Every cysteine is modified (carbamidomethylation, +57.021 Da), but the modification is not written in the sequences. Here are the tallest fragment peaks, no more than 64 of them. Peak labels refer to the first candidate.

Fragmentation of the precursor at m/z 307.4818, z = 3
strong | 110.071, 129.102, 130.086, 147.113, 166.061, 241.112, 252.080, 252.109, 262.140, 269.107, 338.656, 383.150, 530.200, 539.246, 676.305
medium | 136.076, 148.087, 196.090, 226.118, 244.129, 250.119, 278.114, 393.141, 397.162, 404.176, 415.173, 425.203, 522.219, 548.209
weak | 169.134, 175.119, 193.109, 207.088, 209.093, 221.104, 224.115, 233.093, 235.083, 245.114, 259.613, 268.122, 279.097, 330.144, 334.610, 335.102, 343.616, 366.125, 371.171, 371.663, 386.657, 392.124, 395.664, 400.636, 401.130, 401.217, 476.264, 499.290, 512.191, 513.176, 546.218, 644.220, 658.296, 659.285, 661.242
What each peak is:
147.113 → y1 +K
262.140 → y2 +D
425.203 → y3 +Y
539.246 → y4 +N
676.305 → y5 +H
338.656 → y5^2
404.176 → y6^2 +M
129.102 → y1-18
130.086 → y1-17
244.129 → y2-18
245.114 → y2-17
522.219 → y4-17
658.296 → y5-18
330.144 → y5-17^2
395.664 → y6-17^2
224.115 → HN-28 internal
241.112 → MH-28 internal
250.119 → NY-28 internal
252.109 → HN internal
269.107 → MH internal
278.114 → NY internal
279.097 → YD internal
383.150 → MHN internal
393.141 → NYD internal
415.173 → HNY internal
530.200 → HNYD internal
110.071 → imm(H)
136.076 → imm(Y)
Putative peptide: IMHNYDK
Chance of being right: 0.99
Also possible: none
PTMs: none
Molecular formula: C40H61N11O12S
Calculated monoisotopic mass: 919.4222 Da
Precursor error: +1.5 ppm
Share of listed intensity explained: 75%
Source protein: Phosphatidylinositol 3-kinase regulatory subunit alpha (PIK3R1, P27986)
Organism: Homo sapiens
Residues the ladder does not order: none

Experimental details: The sample analysed here came from Homo sapiens. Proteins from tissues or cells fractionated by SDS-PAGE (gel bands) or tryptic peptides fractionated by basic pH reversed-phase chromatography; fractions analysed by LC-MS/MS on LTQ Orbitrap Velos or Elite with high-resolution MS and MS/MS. The sample: clinical group: histologically normal; time: adult; material: CD8+ T cells; extract: SDS-PAGE gel protein fractionation; method: gel fractionation, LTQ Orbitrap Elite; fraction: 10. Digestion protease: trypsin. MS/MS fragmentation: HCD.